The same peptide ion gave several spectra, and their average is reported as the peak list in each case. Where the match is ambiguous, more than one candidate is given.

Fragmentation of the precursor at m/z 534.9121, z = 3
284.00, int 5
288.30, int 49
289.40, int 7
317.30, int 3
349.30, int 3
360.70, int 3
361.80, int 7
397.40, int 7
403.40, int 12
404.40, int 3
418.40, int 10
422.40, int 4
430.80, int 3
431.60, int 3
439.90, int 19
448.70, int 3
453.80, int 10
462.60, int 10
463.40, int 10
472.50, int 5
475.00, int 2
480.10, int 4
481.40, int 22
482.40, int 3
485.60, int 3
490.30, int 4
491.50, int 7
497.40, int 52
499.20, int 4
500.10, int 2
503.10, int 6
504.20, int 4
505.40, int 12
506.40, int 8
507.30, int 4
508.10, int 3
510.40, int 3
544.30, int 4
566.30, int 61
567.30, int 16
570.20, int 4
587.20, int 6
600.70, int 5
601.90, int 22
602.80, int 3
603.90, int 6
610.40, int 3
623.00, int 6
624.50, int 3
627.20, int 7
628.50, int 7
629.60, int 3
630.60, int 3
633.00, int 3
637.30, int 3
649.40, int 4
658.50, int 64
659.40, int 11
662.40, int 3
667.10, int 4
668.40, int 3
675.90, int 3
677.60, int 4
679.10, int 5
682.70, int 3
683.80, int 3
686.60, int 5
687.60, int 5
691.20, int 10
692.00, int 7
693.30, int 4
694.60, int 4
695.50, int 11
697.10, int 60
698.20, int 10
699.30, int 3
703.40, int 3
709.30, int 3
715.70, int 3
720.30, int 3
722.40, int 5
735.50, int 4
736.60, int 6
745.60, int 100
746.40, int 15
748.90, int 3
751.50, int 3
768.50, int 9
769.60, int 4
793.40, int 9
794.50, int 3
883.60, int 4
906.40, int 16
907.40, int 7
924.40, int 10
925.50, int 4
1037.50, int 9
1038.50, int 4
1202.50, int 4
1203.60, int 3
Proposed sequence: LPGEHGEDAMYDIR
Certainty: confident, 99%
Explained intensity: 52%
Backbone bonds with an ion: 8 of 13
Source protein: Uncharacterized protein P8B7.26 (SPBP8B7.26, O94274)
Stretches of unproven order: G3-E7, I13-R14
Ions assigned: 288.30: y(2); 403.40: y(3); 404.40: y(3)+i; 418.40: b(8)(2+); 453.80: b(9)(2+); 497.40: y(13)(3+); 566.30: y(4); 567.30: y(4)+i; 658.50: b(12)(2+); 697.10: y(12)(2+); 720.30: b(7); 745.60: y(13)(2+); 768.50: y(6); 769.60: y(6)+i; 883.60: y(7); 906.40: b(9); 907.40: b(9)+i; 1037.50: b(10); 1038.50: b(10)+i

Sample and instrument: The sample was obtained from Schizosaccharomyces pombe. MS2 fragmentation method: CID. Expect fragment mass errors of up to 0.5 m/z.